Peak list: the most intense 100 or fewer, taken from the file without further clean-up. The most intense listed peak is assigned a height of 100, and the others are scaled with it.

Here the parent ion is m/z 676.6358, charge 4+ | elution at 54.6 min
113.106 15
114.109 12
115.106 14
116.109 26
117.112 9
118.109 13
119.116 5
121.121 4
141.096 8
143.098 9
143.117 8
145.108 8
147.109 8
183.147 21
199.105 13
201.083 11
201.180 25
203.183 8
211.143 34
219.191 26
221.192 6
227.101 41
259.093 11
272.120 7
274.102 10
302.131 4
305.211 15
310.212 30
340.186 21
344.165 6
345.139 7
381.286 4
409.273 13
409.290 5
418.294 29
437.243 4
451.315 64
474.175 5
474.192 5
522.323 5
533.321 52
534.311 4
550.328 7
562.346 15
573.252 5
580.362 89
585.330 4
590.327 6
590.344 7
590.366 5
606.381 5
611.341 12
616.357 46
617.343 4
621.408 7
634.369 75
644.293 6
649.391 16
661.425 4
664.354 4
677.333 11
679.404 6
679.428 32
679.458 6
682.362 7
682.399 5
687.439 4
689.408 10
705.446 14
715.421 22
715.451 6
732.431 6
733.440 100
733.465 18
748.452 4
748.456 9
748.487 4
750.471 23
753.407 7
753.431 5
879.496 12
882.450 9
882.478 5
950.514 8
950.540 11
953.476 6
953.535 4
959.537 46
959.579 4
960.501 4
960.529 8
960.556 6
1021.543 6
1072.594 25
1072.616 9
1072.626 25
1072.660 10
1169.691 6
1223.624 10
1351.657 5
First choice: (itraq8)-IDTVPELPLVVSDAAEAVEK(itraq8), 99%
Mods: an iTRAQ 8-plex tag on the N-terminus and an iTRAQ 8-plex tag on K20 | Calculated mass: 2702.5203 Da | Precursor error: -2.3 ppm | Matched intensity: 67% | Cleavages seen: 14 of 19 | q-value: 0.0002
Fragment annotation:
733.440 b4
580.362 y2
634.369 b3
451.315 y1
533.321 b2
616.357 b3-H2O
959.537 b6
227.101 int(PE)
211.143 int(LP)
679.428 y3
310.212 int(PLV)
418.294 b1
116.109 reporter
750.471 y4
715.421 b4-H2O
340.186 int(PEL)
183.147 int(LP-CO)
649.391 int(PELPLV)
113.106 reporter
305.211 whole tag
562.346 y2-H2O
705.446 a4
115.106 reporter
118.109 reporter
199.105 int(PE-CO)
114.109 reporter
879.496 y5
611.341 int(PLVVSD)
950.540 y6
1223.624 y9
274.102 int(SDA)
117.112 reporter
1072.616 b7
345.139 int(SDAA)
1169.691 b8
606.381 a3
119.116 reporter
121.121 reporter
661.425 y3-H2O
302.131 int(VSD)

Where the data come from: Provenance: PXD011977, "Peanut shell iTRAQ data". The sample was obtained from Arachis hypogaea. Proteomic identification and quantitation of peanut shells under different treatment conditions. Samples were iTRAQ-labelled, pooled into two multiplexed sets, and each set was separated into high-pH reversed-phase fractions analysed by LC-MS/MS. Sample details: run type: fraction series; material: shell; extract: high-pH reversed-phase peptide fraction; itraq channels: mixed treatment conditions. The peptides result from digestion with trypsin. Acquisition was done on TripleTOF 5600.